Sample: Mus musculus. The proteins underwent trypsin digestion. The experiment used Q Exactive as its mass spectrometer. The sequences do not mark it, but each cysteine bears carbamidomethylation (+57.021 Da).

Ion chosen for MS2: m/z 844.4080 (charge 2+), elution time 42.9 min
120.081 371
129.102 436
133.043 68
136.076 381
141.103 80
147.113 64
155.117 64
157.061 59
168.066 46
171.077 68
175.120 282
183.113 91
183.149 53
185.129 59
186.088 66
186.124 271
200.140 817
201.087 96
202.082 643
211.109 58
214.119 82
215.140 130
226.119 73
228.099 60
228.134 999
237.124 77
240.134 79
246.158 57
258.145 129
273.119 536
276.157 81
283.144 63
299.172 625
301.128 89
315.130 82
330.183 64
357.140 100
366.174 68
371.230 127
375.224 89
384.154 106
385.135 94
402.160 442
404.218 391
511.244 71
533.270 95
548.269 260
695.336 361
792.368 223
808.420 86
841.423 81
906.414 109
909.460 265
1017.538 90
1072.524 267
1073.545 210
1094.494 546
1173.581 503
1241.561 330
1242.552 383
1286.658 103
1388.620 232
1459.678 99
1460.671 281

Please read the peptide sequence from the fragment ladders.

Precursor: m/z 844.4080; charge: 2+; neutral mass: 1686.801 Da.

y ions in order from the C-terminus, measured from water plus a proton (19.018):
y1 147.113: +128.095 = K
y2 276.157: +129.044 = E
y? 404.218: +128.061 = perhaps Q, or A + G (order unknown)
y? 548.269: +144.051 = perhaps G + S (order unknown)
y? 695.336: +147.067 = F
y? 808.420: +113.084 = L/I
y? 909.460: +101.040 = T
y? 1072.524: +163.064 = Y
y? 1173.581: +101.057 = T
y? 1286.658: +113.077 = L/I
Difference between MH+ and the last y ion: 401.15 = a gap, not read here

Stepping through the b ions from the N-terminus, beginning from a proton (1.007):
b2 202.082: +201.075 = perhaps N + S (order unknown)
b3 273.119: +71.037 = A
b4 402.160: +129.041 = E

That gives <201.075>AELTYTLF<144.051><128.061>EK; these steps do not settle the rest. L = Leu or Ile.

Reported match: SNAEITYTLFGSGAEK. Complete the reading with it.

201.075: SN, 201.075 by calculation
144.051: GS, 144.053 by calculation
128.061: GA, 128.059 by calculation
The whole peptide comes to 1686.810 Da, against 1686.801 measured.

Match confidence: good
Peak annotations: 202.08 b2, 273.12 b3, 1173.58 y11, 402.16 b4, 129.10 y1-H2O, 404.22 y4, 136.08 imm Y, 120.08 imm F, 695.34 y7, 1072.52 y10, 909.46 y9, 548.27 y6, 258.15 y2-H2O, 384.15 b4-H2O, 1286.66 y12, 385.14 b4-NH3, 808.42 y8, 315.13 int(NAE), 276.16 y2, 147.11 y1